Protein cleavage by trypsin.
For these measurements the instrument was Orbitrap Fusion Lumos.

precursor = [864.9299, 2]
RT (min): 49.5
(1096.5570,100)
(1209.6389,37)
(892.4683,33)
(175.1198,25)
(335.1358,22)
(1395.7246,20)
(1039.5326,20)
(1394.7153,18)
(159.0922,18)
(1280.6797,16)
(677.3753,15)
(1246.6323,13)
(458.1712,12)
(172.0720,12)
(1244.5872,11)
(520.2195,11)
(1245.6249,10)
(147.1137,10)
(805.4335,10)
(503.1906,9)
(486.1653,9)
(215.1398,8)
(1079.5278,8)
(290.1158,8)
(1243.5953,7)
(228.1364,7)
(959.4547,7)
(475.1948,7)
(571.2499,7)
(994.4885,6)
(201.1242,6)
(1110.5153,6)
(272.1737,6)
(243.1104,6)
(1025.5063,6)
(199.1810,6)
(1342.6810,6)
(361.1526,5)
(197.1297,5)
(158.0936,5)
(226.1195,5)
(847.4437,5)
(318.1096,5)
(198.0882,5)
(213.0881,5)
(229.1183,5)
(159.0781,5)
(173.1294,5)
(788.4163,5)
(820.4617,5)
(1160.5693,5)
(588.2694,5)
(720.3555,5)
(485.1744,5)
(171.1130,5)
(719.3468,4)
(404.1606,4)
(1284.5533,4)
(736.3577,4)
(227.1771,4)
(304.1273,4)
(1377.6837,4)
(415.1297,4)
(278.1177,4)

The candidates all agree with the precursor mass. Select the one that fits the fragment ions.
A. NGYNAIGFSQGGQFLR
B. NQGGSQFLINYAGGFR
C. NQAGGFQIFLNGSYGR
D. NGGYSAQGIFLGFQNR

Answer: A, NGYNAIGFSQGGQFLR. Looking at matched b and y ions, we get 12 for A, 2 for B, 2 for C and 2 for D.

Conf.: high
Fragment annotation:
175.1198	y1
677.3753	y6
805.4335	y7
892.4683	y8
1039.5326	y9
1096.5570	y10
1209.6389	y11
1280.6797	y12
1394.7153	y13
172.0720	b2
335.1358	b3
520.2195	b5
158.0936	y1-NH3
1079.5278	y10-NH3
1377.6837	y13-NH3
318.1096	b3-NH3
503.1906	b5-NH3
171.1130	int. IG
243.1104	int. QGG
1395.7246	y13+i